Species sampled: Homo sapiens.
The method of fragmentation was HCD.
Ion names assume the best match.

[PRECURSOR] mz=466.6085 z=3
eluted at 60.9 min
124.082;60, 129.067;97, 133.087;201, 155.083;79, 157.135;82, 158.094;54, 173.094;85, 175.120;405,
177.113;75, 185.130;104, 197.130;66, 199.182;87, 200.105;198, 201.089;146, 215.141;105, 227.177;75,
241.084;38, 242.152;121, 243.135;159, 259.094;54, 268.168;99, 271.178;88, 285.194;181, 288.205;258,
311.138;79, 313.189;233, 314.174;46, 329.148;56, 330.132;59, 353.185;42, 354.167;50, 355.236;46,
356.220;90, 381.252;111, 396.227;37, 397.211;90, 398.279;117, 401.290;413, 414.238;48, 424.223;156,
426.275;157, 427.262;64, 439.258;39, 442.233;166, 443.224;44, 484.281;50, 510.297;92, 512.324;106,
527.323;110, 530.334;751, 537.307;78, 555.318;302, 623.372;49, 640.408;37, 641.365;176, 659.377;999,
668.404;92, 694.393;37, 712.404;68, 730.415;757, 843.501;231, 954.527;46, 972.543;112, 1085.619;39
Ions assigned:
175.120 y1 +R
288.205 y2 +L
401.290 y3 +L
530.334 y4 +E
659.377 y5 +E
730.415 y6 +A
843.501 y7 +L
972.543 y8 +E
1085.619 y9 +L
129.067 b2 +AG
200.105 b3 +A
313.189 b4 +L
426.275 b5 +L
555.318 b6 +E
668.404 b7 +L
158.094 y1-NH3
271.178 y2-NH3
512.324 y4-H2O
641.365 y5-H2O
712.404 y6-H2O
954.527 y8-H2O
537.307 b6-H2O
285.194 a4
398.279 a5
527.323 a6
640.408 a7
157.135 int AL-CO
173.094 int AE-CO
185.130 int AL
199.182 int LL-CO
201.089 int AE
215.141 int LE-CO
227.177 int LL
241.084 int EE-H2O
242.152 int GAL
243.135 int LE
259.094 int EE
314.174 int ELA
330.132 int AEE
355.236 int GALL
356.220 int LLE
427.262 int ALLE
Likeliest peptide: AGALLELAEELLR
Assignment confidence: 0.99
Alternatives: n/a
Modified residues: none; Molecular formula: C62H108N16O20; Bonds covered: 11 of 12; From protein: T-complex protein 1 subunit theta (CCT8, P50990); Observed mass: 1396.804 Da; Residues the ladder does not order: A1-G2